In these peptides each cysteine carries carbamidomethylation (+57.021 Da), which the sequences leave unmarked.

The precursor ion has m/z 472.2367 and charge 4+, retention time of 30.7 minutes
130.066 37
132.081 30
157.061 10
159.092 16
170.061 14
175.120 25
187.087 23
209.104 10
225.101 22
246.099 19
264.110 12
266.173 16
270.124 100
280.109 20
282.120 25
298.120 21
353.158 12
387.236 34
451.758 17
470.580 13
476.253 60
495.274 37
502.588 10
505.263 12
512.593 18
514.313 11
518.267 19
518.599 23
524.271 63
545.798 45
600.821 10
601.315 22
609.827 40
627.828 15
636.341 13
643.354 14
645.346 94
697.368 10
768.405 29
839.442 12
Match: EWGSHAQTSQ[Deamidated]IQ[Deamidated]SIRR (0.99)
Theoretical neutral mass: 1884.9078 Da | Precursor error: +5.2 ppm | Explained intensity: 61% | Cleavages seen: 11 of 15 | Protein: Beta-crystallin A3 (CRYBA1, P05813) | Species: Homo sapiens | Stretches of unproven order: E1-W2, I11-Q12, S13-R15
Fragment matches: 159.09 -> W immonium, 175.12 -> y1, 209.10 -> internal-HA, 225.10 -> internal-SH, 264.11 -> internal-GSH-H2O, 266.17 -> y4++, 282.12 -> internal-GSH, 298.12 -> b2-H2O, 353.16 -> internal-GSHA, 387.24 -> y6++, 451.76 -> y7++, 476.25 -> y12+++, 495.27 -> y8++, 505.26 -> y13+++, 514.31 -> y4-NH3, 524.27 -> y14+++, 545.80 -> y9++, 600.82 -> y10-H2O++, 601.32 -> y10-NH3++, 609.83 -> y10++, 636.34 -> y11-H2O++, 643.35 -> y5-NH3, 645.35 -> y11++

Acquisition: The sample was obtained from Homo sapiens. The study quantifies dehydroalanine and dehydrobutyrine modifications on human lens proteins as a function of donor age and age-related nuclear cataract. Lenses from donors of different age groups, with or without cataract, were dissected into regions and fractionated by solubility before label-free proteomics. Sample details: material: lens fiber cells; extract: urea-insoluble fraction; lens region: inner nucleus. The sample was digested using trypsin. MS2 spectra: HCD, acquired on Q Exactive.